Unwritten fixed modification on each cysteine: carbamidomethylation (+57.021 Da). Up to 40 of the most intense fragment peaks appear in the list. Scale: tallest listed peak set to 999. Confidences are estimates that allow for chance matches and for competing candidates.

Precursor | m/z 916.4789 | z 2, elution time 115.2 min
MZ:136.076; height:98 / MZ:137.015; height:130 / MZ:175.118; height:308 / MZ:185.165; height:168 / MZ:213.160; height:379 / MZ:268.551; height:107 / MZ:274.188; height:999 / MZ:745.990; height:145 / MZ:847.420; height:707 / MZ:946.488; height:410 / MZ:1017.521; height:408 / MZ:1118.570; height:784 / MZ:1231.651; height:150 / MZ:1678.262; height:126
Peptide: VLMEQLTAVSEELDVR
Match confidence: confident, 99%
PTMs: none
Chemical formula: C78H134N20O28S
Calculated monoisotopic mass: 1830.9397 Da
Precursor error: +1.9 ppm
Matched intensity: 88%
Bonds covered: 8 of 15
Source protein: Unconventional myosin-Va (Myo5a, Q9QYF3)
Location: 1247-1262
Labelled peaks: 175.118: y1 | 185.165: a2 | 213.160: b2 | 274.188: y2 | 847.420: y7 | 946.488: y8 | 1017.521: y9 | 1118.570: y10 | 1231.651: y11

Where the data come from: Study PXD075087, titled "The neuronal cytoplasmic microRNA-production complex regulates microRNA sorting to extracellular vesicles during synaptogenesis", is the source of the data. Taxon: Rattus norvegicus. Proteomics of TRBP immunoprecipitates from rat primary neurons at 7 days in vitro, to find TRBP-interacting RNA-binding proteins. The study links TRBP to microRNA sorting into extracellular vesicles. Only TRBP immunoprecipitation runs are shown here. Rat primary neurons lysed at 7DIV, immunoprecipitated with anti-TRBP antibody on protein G beads, on-bead trypsin digestion, C18 cleanup, nanoLC on Q Exactive Plus (140 min gradient, top10 DDA). Recorded for this sample: material: primary embryonic neurons; time: 7 days in vitro; treatment: TRBP antibody immunoprecipitation. Proteins were proteolysed with trypsin. Which instrument? Q Exactive Plus.